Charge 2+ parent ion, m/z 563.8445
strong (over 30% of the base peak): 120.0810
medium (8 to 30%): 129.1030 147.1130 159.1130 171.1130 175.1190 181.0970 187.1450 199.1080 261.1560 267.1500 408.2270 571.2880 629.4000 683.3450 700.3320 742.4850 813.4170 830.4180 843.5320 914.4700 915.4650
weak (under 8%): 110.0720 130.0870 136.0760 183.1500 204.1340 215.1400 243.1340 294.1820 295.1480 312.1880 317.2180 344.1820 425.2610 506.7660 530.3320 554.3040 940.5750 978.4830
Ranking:
  SVPTLVNVGLK, probability 0.99
Formula: C51H91N13O15 | Mass error: -1.2 ppm | Cleavages seen: 6 of 10 | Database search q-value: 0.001 | Protein's organism: Neurospora crassa | Termini: one end was not made by the enzyme | Order taken from the database: S1-P3, N7-V8, G9-L10
Annotation: 159.1130 is a2; 129.1030 is y1-H2O; 742.4850 is y7; 843.5320 is y8; 629.4000 is y6; 147.1130 is y1; 530.3320 is y5; 130.0870 is y1-NH3; 317.2180 is y3

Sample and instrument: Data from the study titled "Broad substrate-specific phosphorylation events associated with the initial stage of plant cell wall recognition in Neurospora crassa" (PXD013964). This one is from Neurospora crassa. Sample details: strain: FGSC 2489; genotype: wild type; medium: Vogel's salts, pre-grown on 2% sucrose; treatment: cellobiose; dose: 0.5%; time: 2 minute. Peptides were generated by digestion with trypsin. Spectra from Q Exactive.